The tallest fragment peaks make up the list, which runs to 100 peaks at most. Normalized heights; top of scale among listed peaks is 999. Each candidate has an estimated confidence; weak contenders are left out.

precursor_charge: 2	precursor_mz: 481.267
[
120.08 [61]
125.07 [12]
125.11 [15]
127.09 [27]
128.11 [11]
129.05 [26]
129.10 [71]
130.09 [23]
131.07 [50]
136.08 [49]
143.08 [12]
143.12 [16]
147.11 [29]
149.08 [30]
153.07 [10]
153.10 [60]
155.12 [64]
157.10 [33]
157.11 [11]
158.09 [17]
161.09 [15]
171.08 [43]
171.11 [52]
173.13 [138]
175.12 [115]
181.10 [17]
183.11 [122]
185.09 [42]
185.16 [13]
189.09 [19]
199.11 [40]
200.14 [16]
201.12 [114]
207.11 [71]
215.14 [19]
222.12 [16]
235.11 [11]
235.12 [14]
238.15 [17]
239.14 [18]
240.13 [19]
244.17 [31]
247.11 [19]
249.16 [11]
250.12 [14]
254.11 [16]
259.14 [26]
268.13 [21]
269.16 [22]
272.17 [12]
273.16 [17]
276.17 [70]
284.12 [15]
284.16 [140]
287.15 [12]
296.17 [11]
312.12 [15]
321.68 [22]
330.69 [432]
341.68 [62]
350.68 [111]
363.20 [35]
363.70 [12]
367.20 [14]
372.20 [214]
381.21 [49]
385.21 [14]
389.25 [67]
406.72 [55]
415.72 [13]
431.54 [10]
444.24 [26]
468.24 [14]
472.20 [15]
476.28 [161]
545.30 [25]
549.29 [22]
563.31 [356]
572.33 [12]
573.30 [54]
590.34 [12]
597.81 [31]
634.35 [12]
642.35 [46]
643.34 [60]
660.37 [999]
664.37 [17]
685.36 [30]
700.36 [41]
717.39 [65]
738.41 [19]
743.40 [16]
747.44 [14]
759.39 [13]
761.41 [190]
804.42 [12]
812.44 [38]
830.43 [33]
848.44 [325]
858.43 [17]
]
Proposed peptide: LSTPSSLTR
Reliability: 0.99
Mods: none | Formula: C40H72N12O15 | Calculated monoisotopic mass: 960.5240 Da | Share of listed intensity explained: 71% | Backbone bonds with an ion: 8 of 8 | Stretches of unproven order: none
Interpreted peaks: 157.10: int(PS-CO), 157.11: y(1)-H2O, 158.09: y(1)-NH3, 161.09: int(ST-CO), 171.08: int(ST-H2O), 171.11: int(TP-CO), 173.13: a(2), 175.12: y(1), 181.10: int(TP-H2O), 183.11: b(2)-H2O, 185.09: int(PS), 189.09: int(ST), 199.11: int(TP), 201.12: b(2), 215.14: int(LT), 259.14: y(2)-NH3, 273.16: y(5)-H2O++, 276.17: y(2), 284.16: b(3)-H2O, 321.68: y(6)-H2O++, 330.69: y(6)++, 372.20: y(7)-H2O++, 381.21: y(7)++, 385.21: int(PSSL), 389.25: y(3), 415.72: y(8)-H2O++, 468.24: b(5)-H2O, 476.28: y(4), 545.30: y(5)-H2O, 563.31: y(5), 642.35: y(6)-H2O, 643.34: y(6)-NH3, 660.37: y(6), 743.40: y(7)-H2O, 761.41: y(7), 830.43: y(8)-H2O, 848.44: y(8)

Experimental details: The sample material stems from Marchantia polymorpha. Protease: trypsin. Mass spectrometer Orbitrap Exploris 480, fragmentation HCD.